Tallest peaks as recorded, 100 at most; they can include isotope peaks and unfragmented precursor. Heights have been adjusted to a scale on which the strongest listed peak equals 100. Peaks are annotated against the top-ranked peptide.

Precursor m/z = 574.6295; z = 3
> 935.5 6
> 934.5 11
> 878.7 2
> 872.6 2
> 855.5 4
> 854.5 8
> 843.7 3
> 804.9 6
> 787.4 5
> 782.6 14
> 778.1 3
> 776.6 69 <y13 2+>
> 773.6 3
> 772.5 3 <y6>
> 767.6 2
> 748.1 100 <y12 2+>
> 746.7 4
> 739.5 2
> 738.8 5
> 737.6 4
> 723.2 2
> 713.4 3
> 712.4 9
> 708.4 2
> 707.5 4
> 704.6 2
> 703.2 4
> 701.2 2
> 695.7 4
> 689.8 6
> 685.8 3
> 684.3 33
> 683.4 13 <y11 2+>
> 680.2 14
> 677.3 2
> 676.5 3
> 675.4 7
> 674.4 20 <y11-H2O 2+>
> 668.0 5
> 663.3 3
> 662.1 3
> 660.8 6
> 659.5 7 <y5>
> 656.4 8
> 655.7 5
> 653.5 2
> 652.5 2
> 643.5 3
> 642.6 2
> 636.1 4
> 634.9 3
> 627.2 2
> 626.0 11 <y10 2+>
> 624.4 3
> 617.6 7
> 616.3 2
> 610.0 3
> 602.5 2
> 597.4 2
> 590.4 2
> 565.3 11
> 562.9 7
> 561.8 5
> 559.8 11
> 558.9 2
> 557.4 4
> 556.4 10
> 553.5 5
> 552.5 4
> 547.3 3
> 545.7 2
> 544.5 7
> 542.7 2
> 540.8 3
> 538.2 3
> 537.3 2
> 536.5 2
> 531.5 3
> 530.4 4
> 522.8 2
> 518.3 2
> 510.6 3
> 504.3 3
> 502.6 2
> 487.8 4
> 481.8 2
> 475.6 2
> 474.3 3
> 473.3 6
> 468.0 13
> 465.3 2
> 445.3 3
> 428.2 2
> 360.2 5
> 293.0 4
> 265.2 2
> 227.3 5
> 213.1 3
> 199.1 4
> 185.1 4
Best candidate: [Carbamidomethyl]-IGEDYISDLDQLRK (low) / IGE[Carbamidomethyl]DYISDLDQLRK (very low)
Source protein: Glycogen phosphorylase, muscle form (Pygm, Q9WUB3) | Position in protein: 508-521 | Protein's organism: Mus musculus

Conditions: The analysed material came from Mus musculus. Proteolysis was carried out with trypsin. The fragmentation method was CID, and the measurements were made on LTQ Orbitrap Elite. Fragment masses are of low resolution, good to about 0.5 m/z.